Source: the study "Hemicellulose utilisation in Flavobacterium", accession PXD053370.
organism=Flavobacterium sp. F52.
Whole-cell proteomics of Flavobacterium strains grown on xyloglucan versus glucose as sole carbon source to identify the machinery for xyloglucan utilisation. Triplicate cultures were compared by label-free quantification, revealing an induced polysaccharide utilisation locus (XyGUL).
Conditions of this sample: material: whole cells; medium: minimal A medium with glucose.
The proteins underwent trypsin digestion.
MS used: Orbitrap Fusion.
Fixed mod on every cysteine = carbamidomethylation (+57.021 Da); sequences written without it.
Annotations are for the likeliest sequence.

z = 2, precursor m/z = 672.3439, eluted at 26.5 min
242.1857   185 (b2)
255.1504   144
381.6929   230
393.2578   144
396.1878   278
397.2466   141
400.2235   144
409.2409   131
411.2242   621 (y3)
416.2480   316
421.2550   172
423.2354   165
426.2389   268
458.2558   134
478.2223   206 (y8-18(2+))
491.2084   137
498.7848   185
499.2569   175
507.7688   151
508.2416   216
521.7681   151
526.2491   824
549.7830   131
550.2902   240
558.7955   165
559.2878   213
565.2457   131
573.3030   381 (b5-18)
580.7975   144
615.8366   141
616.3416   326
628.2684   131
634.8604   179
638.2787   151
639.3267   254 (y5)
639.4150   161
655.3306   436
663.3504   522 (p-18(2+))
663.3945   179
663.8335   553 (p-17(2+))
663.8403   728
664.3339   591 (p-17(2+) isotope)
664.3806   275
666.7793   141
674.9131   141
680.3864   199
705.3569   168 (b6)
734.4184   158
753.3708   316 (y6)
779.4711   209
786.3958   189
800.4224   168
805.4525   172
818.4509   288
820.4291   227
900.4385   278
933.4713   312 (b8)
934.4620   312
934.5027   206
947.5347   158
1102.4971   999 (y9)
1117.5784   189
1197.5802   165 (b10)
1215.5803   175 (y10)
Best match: KLEYGNVEYTK, 98%
Calculated monoisotopic mass: 1342.6769 Da; Cleavages seen: 6 of 10; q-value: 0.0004; Precursor neutral mass: 1342.673 Da; Order not fixed by the main ion series: E3-G5, V7-E8, Y9-T10